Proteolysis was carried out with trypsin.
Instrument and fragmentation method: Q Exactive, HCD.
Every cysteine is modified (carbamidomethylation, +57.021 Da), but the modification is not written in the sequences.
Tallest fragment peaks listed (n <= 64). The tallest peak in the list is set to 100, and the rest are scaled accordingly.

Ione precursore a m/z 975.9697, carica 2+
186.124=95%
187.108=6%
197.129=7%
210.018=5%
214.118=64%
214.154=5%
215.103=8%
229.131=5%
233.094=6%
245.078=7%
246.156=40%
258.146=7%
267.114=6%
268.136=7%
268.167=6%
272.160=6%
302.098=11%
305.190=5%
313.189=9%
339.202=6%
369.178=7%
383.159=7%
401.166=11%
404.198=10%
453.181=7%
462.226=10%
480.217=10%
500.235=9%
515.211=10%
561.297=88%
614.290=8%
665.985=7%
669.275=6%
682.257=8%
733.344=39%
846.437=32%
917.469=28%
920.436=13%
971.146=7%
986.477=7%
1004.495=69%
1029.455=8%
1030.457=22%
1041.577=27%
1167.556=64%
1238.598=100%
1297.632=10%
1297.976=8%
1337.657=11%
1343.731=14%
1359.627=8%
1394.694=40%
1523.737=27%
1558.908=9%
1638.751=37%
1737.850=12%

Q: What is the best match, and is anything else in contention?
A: NVVDEGVAYSALGDVSEAR
Probability: 90%
Not ruled out: nothing close

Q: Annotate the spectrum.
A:
ion	m/z
a2	186.12
int(VS)	187.11
b2	214.12
int(VD)	215.10
y2-NH3	229.13
int(DE)	245.08
y2	246.16
int(SAL)	272.16
int(DEG)	302.10
b3	313.19
int(VDEG)	401.17
y4	462.23
y5	561.30
b6	614.29
y7	733.34
y8	846.44
y9	917.47
y10-H2O	986.48
y10	1004.50
y11	1167.56
y12	1238.60
y13	1337.66
y14	1394.69
y15	1523.74
y16	1638.75
y17	1737.85

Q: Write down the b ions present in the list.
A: b2, b3 and b6.

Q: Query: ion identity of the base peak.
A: The ion y12 accounts for m/z 1238.598: the last 12 residues (AYSALGDVSEAR), charge 1+.

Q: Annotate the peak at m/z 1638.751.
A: The peak at m/z 1638.751 is the ion y16, which here means the last 16 residues (DEGVAYSALGDVSEAR), charge 1+.